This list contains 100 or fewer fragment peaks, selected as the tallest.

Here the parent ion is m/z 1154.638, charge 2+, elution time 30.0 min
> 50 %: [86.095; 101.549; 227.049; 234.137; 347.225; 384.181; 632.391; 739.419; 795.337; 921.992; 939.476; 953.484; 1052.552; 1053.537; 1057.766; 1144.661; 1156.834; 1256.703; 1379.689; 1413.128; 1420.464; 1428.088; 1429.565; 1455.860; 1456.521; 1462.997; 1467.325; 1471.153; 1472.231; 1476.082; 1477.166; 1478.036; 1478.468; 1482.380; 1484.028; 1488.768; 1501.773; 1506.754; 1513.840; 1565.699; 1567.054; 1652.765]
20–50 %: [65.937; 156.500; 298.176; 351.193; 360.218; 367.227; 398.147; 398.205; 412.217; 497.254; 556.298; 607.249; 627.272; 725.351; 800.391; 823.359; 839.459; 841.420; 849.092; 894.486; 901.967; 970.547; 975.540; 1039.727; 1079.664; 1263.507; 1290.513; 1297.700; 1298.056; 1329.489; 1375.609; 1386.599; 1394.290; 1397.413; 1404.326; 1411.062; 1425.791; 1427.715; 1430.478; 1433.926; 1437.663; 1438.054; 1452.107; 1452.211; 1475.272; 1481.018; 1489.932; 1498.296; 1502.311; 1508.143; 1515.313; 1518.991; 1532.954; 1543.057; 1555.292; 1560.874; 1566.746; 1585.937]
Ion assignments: y12 = 1256.703 | b10 = 1052.552 | y3 = 347.225 | Imm-L/I = 86.095 | y6 = 632.391 | b9 = 939.476 | b3 = 298.176 | y9 = 975.540 | y18++ = 970.547
Peptide call: VPTANLEDVLPLAEDVATILSK
Assignment confidence: fairly high, 90%
Explained intensity: 11%; Bonds covered: 7 of 21; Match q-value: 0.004; Protein match: Vitamin D-binding protein (GC, A0A8D0T3D6); Order taken from the database: V1-T3, N5-V9, P11-A13, E14-V16, A17-I19, L20-K22

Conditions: Sample: Sus scrofa domesticus. Sows were inseminated with one of three cumulative boar ejaculate fractions (F1 sperm-rich fraction; F2 F1 plus intermediate fraction; F3 F2 plus post-sperm-rich fraction) or left non-inseminated as controls, with five sows per group. Six days later, extracellular vesicles were isolated from oviductal and uterine flushings and their protein cargo was profiled. These runs appear to be oviductal samples, with the four groups coded A–D. Experimental condition: strain: Large White x Landrace crossbred sows; time: day 6 after onset of estrus or insemination; method: Agilent 6550 Q-TOF, reversed-phase C18, positive ESI, auto MS/MS. The digesting enzyme was trypsin. The method of fragmentation was CID.